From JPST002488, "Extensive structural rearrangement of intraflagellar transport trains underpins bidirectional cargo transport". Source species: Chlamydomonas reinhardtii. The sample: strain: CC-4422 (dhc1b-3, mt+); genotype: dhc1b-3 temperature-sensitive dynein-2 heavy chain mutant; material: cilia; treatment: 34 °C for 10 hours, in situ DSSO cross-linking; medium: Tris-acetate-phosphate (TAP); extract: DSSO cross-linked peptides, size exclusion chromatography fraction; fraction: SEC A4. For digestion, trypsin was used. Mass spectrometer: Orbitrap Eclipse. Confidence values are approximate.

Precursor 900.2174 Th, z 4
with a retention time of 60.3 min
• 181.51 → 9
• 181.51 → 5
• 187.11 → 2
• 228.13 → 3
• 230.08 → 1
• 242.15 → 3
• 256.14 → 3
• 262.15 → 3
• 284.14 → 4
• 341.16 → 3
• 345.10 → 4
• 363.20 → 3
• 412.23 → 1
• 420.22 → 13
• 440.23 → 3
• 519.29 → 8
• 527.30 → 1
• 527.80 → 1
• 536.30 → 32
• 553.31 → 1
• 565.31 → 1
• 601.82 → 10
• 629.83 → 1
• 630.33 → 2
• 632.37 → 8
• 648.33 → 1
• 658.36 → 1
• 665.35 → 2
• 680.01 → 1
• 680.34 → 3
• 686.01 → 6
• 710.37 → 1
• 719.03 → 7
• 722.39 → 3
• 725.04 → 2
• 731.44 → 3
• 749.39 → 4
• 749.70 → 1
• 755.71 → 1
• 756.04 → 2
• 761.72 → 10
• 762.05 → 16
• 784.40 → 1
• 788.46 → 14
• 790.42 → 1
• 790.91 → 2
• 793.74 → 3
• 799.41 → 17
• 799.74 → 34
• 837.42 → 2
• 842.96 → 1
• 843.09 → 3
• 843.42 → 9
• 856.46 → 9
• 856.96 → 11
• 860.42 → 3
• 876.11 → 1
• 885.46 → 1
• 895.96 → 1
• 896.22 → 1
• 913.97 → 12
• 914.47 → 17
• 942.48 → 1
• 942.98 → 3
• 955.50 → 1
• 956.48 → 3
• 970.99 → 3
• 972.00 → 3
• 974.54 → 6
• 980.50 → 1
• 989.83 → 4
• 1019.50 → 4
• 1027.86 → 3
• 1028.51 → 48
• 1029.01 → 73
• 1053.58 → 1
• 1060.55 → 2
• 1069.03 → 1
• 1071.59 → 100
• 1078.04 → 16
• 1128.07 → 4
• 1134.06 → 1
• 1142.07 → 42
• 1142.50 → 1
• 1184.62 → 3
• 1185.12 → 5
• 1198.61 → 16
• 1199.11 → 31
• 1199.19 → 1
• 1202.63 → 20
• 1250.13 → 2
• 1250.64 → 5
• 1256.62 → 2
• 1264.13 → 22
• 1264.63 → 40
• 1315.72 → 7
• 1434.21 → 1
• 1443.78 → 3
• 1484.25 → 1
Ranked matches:
#1 GLGFDRVDRLEAPATLDGGDVQIMPWGVLVGTSR | 0.99
PTMs: none
Chemical formula: C158H253N45O49S
Bonds covered: 23 of 33
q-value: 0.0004
Organism: Chlamydomonas reinhardtii
Measured neutral mass: 3596.840 Da
Order taken from the database: G1-G3, F4-D8, R9-L10, P13-A14, T15-L16, S33-R34
Peak identities: 228.13 = b3, 230.08 = int DGG, 242.15 = int QI, 256.14 = int PW-CO, 262.15 = y2, 284.14 = int PW, 341.16 = int PWG, 345.10 = int DGGD, 363.20 = y3, 420.22 = y4, 440.23 = int PWGV, 519.29 = y5, 527.30 = y10-H2O^2+, 527.80 = y10-H2O^2+ isotope, 536.30 = y10^2+, 553.31 = int PWGVL, 565.31 = b10^2+, 601.82 = y11^2+, 629.83 = b11^2+, 632.37 = y6, 658.36 = y12^2+, 665.35 = b12^2+, 686.01 = b20^3+, 719.03 = b21^3+, 722.39 = y13^2+, 731.44 = y7, 749.39 = b14^2+, 761.72 = b22^3+, 762.05 = b22^3+ isotope, 788.46 = y8, 790.91 = b15-H2O^2+, 799.41 = b23^3+, 799.74 = b23^3+ isotope, 843.09 = b24^3+, 856.46 = b16^2+, 856.96 = b16^2+ isotope, 860.42 = b8, 895.96 = p-NH3^4+, 896.22 = p-NH3^4+ isotope, 913.97 = b17^2+, 914.47 = b17^2+ isotope, 942.48 = b18^2+, 942.98 = b18^2+ isotope, 956.48 = b27^3+, 970.99 = b19^2+, 974.54 = y9, 1019.50 = b20-H2O^2+, 1028.51 = b20^2+, 1029.01 = b20^2+ isotope, 1053.58 = y10-H2O, 1069.03 = b21-H2O^2+, 1071.59 = y10, 1078.04 = b21^2+, 1142.07 = b22^2+, 1184.62 = y11-H2O, 1198.61 = b23^2+, 1199.11 = b23^2+ isotope, 1202.63 = y11, 1264.13 = b24^2+, 1264.63 = b24^2+ isotope, 1315.72 = y12, 1434.21 = b27^2+, 1443.78 = y13